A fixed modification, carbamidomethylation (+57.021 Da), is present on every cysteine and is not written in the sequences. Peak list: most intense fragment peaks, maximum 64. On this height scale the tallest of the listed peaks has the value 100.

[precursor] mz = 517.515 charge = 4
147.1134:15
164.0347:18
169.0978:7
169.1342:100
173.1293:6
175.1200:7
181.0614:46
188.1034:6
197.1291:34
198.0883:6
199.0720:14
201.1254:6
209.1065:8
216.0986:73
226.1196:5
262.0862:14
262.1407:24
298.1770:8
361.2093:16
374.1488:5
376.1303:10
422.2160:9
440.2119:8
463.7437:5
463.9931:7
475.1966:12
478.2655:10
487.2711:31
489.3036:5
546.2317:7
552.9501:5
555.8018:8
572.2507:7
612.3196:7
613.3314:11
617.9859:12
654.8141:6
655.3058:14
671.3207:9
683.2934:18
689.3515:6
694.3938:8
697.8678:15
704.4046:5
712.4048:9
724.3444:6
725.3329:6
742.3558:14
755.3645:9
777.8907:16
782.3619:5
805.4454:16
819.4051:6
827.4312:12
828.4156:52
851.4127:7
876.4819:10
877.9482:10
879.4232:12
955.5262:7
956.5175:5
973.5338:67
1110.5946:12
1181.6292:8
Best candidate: SQPVTCNVAHPATNTKVDK (prob. 99%)
Formula: C86H143N27O30S; Monoisotopic mass: 2066.0215 Da; Matched intensity: 72%; Cleavages seen: 13 of 18; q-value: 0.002; Precursor neutral mass: 2066.031 Da; Cleavage: one end was not made by the enzyme; Order not fixed by the main ion series: S1-Q2, C6-V8, T13-T15
Matched peaks: 147.1134 (y1) | 169.0978 (internal PA) | 169.1342 (internal PV-CO) | 173.1293 (internal VT-CO) | 188.1034 (a2) | 197.1291 (internal PV) | 198.0883 (b2-H2O) | 199.0720 (b2-NH3) | 201.1254 (internal VT) | 216.0986 (b2) | 226.1196 (internal QP) | 262.0862 (internal TC) | 262.1407 (y2) | 298.1770 (internal PVT) | 361.2093 (y3) | 374.1488 (internal CNV) | 376.1303 (internal TCN) | 422.2160 (internal NVAH) | 463.7437 (y17(4+)) | 463.9931 (y17(4+) iso1) | 475.1966 (internal VTCN) | 478.2655 (y9-H2O(2+)) | 487.2711 (y9(2+)) | 489.3036 (y4) | 555.8018 (y10(2+)) | 572.2507 (internal PVTCN) | 613.3314 (internal PATNTK) | 617.9859 (y17(3+)) | 671.3207 (internal PVTCNV) | 777.8907 (y14(2+)) | 805.4454 (y7) | 819.4051 (y15-H2O(2+)) | 828.4156 (y15(2+)) | 876.4819 (y8) | 877.9482 (y16(2+)) | 955.5262 (y9-H2O) | 973.5338 (y9) | 1110.5946 (y10) | 1181.6292 (y11)

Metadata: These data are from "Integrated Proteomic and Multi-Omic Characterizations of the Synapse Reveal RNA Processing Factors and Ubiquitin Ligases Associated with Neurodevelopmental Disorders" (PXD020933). Species listed for the study: Homo sapiens and Mus musculus. Conditions of this sample: material: cortex; genotype: wild type; treatment: immunoprecipitation with anti-CUL3; time: adult; extract: immunoprecipitate. The digesting enzyme was trypsin. MS/MS on Q Exactive, fragmentation by HCD.